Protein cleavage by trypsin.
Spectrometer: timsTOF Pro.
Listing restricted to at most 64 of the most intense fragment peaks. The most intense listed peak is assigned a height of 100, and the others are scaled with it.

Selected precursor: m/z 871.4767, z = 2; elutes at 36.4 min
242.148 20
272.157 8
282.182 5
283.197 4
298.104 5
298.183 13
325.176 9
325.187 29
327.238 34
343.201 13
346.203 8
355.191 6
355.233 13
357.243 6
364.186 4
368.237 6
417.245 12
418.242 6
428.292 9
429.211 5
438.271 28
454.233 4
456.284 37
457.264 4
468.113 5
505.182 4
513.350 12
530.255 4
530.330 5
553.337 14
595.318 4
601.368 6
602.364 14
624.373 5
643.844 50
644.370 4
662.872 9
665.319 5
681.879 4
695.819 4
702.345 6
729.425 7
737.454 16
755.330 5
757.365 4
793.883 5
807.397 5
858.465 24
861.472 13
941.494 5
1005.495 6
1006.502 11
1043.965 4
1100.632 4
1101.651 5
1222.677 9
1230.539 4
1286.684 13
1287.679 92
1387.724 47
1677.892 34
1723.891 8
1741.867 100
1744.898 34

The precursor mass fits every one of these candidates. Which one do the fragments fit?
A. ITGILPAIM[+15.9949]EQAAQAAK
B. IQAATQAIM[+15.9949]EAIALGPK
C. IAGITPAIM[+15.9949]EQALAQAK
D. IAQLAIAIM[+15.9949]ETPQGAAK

Choice C, IAGITPAIM[+15.9949]EQALAQAK. b and y ions that find a matching peak: 2 for A, 1 for B, 17 for C and 1 for D.

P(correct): 0.99
Ion assignments:
y12²⁺: 643.844
y13: 1387.724
b5: 456.284
a4: 327.238
b5-H2O: 438.271
y8: 858.465
b3: 242.148
b8: 737.454
b6: 553.337
b4: 355.233
y12: 1286.684
internal AGIT: 343.201
y4: 417.245
y12-CH4SO: 1222.677
y3: 346.203
y7: 729.425
y6: 601.368
y9: 1005.495
b7: 624.373
y5: 530.330
internal PAI: 282.182
y11²⁺: 595.318